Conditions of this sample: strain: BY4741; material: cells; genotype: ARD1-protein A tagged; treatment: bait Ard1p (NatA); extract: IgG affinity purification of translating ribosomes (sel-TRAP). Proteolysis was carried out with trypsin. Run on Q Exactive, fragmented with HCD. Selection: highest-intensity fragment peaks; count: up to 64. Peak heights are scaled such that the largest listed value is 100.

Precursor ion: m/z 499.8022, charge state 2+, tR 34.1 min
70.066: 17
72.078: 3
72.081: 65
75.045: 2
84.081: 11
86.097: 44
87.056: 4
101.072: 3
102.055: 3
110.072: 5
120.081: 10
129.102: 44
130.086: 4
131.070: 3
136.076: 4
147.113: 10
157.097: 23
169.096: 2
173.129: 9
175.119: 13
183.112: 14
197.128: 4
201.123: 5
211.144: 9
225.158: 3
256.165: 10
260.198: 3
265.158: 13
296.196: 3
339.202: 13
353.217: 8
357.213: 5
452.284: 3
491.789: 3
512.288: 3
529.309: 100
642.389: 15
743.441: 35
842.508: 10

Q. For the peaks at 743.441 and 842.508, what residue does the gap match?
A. Peak-to-peak difference 99.067; matches valine (V), residue mass 99.068.

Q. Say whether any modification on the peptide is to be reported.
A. No, there is none to report.

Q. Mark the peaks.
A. 175.119 [y1 +R] | 529.309 [y5] | 265.158 [y5^2] | 642.389 [y6 +L] | 743.441 [y7 +T] | 842.508 [y8 +V] | 157.097 [b2 +GV] | 256.165 [b3 +V] | 357.213 [b4 +T] | 339.202 [b4-H2O] | 452.284 [b5-H2O] | 129.102 [a2] | 169.096 [internal PA] | 173.129 [internal VT-CO] | 183.112 [internal VT-H2O] | 201.123 [internal VT] | 211.144 [internal LP] | 70.066 [immonium P] | 72.081 [immonium V] | 86.097 [immonium L/I]

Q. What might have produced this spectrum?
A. GVVTLPASVR
Est. probability: 99%